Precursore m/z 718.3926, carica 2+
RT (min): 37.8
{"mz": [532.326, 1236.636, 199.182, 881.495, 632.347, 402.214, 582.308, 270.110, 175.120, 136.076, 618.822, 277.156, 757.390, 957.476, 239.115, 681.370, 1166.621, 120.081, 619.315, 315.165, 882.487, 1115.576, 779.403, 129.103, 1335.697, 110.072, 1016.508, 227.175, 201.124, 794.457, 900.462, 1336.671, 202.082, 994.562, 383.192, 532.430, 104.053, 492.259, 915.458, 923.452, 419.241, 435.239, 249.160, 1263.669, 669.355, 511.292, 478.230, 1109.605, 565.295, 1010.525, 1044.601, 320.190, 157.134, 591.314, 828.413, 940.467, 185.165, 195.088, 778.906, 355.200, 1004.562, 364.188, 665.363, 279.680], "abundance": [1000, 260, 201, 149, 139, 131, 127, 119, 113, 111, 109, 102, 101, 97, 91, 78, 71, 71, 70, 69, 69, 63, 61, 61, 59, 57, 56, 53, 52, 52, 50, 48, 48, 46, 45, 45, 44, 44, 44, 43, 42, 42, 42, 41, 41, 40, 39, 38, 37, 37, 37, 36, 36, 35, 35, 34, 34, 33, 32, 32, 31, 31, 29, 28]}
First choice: ATPGDLSLVFPYR
Confidence: highly likely, 90%
Elemental formula: C67H102N16O19
Calculated mass: 1434.7507 Da
Precursor mass error: +13.9 ppm
Backbone bonds with an ion: 10 of 12
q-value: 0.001
Order not fixed by the main ion series: A1-T2, P11-Y12
Peak labels: F immonium 120.081 | Y immonium 136.076 | y(1) 175.120 | internal PGD 270.110 | internal PGDL 383.192 | y(3) 435.239 | y(4) 582.308 | y(11)++ 632.347 | y(5) 681.370 | y(6) 794.457 | y(7) 881.495 | y(8) 994.562 | y(9) 1109.605 | y(10) 1166.621 | y(11) 1263.669

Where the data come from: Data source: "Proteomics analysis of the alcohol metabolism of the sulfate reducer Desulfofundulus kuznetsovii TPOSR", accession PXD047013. Material from Desulfofundulus sp. TPOSR was analysed. Sample conditions: strain: TPOSR (DSM 110707); genome: GCF_011393055.1; material: cells; treatment: lactate (20 mM) as electron donor; time: mid-exponential phase. Enzyme used for proteolysis: trypsin. Fragmentation: HCD; instrument: Orbitrap Exploris 480.